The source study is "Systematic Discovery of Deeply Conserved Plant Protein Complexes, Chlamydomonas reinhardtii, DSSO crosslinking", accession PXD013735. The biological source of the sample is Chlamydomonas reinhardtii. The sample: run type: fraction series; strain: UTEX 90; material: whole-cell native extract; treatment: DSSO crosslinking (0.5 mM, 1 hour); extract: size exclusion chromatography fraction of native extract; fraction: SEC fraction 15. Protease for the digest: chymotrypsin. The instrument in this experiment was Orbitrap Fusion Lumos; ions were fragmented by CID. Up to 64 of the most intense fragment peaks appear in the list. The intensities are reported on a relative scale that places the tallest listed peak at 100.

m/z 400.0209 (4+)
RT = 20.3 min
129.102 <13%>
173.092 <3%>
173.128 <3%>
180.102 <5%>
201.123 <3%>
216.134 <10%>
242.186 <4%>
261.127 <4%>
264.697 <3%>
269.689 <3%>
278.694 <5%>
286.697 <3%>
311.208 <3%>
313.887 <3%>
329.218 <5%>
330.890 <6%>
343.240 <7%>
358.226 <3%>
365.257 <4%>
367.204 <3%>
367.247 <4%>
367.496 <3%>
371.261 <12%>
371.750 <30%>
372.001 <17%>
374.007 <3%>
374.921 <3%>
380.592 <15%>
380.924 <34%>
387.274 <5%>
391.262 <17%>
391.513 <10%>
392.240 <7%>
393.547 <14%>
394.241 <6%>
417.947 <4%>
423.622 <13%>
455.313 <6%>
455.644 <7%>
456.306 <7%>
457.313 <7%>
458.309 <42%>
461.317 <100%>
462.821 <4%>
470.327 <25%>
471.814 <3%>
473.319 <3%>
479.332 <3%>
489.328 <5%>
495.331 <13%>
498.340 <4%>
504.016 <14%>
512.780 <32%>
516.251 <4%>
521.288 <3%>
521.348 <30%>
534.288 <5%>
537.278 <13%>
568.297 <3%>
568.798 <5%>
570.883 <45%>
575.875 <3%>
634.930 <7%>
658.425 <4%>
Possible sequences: {"SKIKVVRKSIARVL": 0.99}
Mods: none | Formula: C72H137N23O17 | Calculated mass: 1596.0563 Da | Bond coverage: 11 of 13 | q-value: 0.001 | Source protein: Uncharacterized protein (CHLRE_14g617900v5, A8HNX3) | Neutral mass: 1596.054 Da
Labelled peaks: 173.128: SI-CO internal | 201.123: SI internal | 216.134: b(2) | 242.186: KI internal | 269.689: b(5)-H2O^2 | 278.694: b(5)^2 | 311.208: b(3)-H2O | 313.887: b(8)^3 | 329.218: b(3) | 380.592: b(10)^3 | 380.924: y(10)^3 | 387.274: y(3) | 423.622: y(11)^3 | 456.306: b(12)^3 | 457.313: b(4) | 458.309: y(4) | 461.317: y(12)^3 | 470.327: b(8)^2 | 471.814: y(8)^2 | 489.328: b(13)^3 | 504.016: y(13)^3 | 521.348: y(9)^2 | 570.883: y(10)^2 | 634.930: y(11)^2 | 658.425: y(6)